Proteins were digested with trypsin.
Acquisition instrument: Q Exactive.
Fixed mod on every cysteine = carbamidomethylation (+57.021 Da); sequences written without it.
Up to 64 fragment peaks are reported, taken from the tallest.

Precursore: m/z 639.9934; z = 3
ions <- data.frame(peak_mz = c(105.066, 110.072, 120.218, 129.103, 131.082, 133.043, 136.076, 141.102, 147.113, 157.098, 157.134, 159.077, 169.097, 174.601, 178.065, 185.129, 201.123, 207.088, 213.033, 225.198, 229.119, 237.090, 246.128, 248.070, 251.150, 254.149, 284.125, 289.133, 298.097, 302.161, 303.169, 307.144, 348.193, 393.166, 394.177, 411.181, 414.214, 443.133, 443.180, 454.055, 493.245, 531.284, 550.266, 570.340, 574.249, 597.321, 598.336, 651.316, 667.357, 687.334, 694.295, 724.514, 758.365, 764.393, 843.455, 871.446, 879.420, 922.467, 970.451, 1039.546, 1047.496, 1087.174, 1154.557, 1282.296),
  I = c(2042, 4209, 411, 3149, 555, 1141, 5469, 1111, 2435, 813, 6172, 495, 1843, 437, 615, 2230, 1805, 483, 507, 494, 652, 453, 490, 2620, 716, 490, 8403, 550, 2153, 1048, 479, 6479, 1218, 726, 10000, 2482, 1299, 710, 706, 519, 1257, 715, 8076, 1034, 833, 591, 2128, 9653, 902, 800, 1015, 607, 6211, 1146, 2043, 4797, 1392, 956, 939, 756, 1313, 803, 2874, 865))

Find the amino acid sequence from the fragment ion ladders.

Since the precursor at m/z 639.9934 has charge 3+, its neutral mass is 1916.958 Da.

y ladder, starting at 19.018 for water plus a proton, read from the C-terminus:
y1 147.113: +128.095 = K
y2 307.144: +160.031 = C(+57.02)
y3 394.177: +87.033 = S
y4 493.245: +99.068 = V
y5 550.266: +57.021 = G
y6 651.316: +101.050 = T
y7 764.393: +113.077 = L/I
y8 879.420: +115.027 = D
Going from the last y ion to the whole peptide (MH+): 1038.55 = a gap, not read here

b ladder, starting at 1.007 for a proton, read from the N-terminus:
b2 185.129: +184.122 = a gap that fits A + L/I (order open)
b3 348.193: +163.064 = Y
b5 598.336: +250.143 = a gap that fits H + L/I (order open)
b6 758.365: +160.029 = C(+57.02)
b7 871.446: +113.081 = L/I
b9 1039.546: +168.100 = a gap that fits A + P (order open)
b10 1154.557: +115.011 = D

These singly charged ions give only part of the sequence: <184.122>Y<250.143>CL<168.100>DLTGVSCK. L is written for L/I.

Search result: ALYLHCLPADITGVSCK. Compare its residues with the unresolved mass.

AL accounts for the 184.122 gap (calc. 184.121).
LH accounts for the 250.143 gap (calc. 250.143).
PA accounts for the 168.100 gap (calc. 168.090).
The peptide's calculated mass is 1916.949 Da.

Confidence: 99%
Peak identities: imm(H) at 110.072, y1-H2O at 129.103, internal TG-CO at 131.082, imm(C(cam)) at 133.043, imm(Y) at 136.076, internal PA-CO at 141.102, y1 at 147.113, internal GV at 157.098, a2 at 157.134, internal TG at 159.077, internal PA at 169.097, b2 at 185.129, internal DI-CO at 201.123, internal DI at 229.119, internal SC at 248.070, internal LH at 251.150, internal PAD at 284.125, y2-H2O at 289.133, internal HC at 298.097, y2 at 307.144, b3 at 348.193, y3 at 394.177, internal LHC at 411.181, internal YLH at 414.214, y4 at 493.245, y5 at 550.266, a5 at 570.340, internal YLHC at 574.249, b5 at 598.336, y6 at 651.316, b6 at 758.365, y7 at 764.393, a7 at 843.455, b7 at 871.446, y8 at 879.420, b9 at 1039.546, b10 at 1154.557